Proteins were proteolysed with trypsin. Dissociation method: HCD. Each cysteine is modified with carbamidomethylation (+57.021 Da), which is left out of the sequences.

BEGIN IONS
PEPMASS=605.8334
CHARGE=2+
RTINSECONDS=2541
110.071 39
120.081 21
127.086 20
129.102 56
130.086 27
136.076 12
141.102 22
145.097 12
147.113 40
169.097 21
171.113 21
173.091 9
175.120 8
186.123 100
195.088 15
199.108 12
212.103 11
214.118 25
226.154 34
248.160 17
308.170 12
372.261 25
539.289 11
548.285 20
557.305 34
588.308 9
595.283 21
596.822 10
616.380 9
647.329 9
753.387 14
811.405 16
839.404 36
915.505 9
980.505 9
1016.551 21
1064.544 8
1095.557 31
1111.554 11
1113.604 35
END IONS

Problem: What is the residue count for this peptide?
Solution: 11 residues long.

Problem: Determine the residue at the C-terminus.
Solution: That is lysine (K).

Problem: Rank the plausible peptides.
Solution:
  PPTGNQPFPKK (prob. 0.99)

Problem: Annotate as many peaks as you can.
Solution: 120.081 (immonium F) | 129.102 (y1-H2O) | 130.086 (y1-NH3) | 147.113 (y1) | 372.261 (y3) | 557.305 (y10^2) | 595.283 (b6) | 596.822 (precursor-H2O^2) | 616.380 (y5) | 811.405 (a8) | 839.404 (b8) | 915.505 (y8) | 1016.551 (y9) | 1064.544 (b10) | 1113.604 (y10)

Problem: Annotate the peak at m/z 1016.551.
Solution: The peak at m/z 1016.551 is y9: the last 9 residues (TGNQPFPKK), charge 1+.

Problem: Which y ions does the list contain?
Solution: y1, y3, y5, y8, y9 and y10.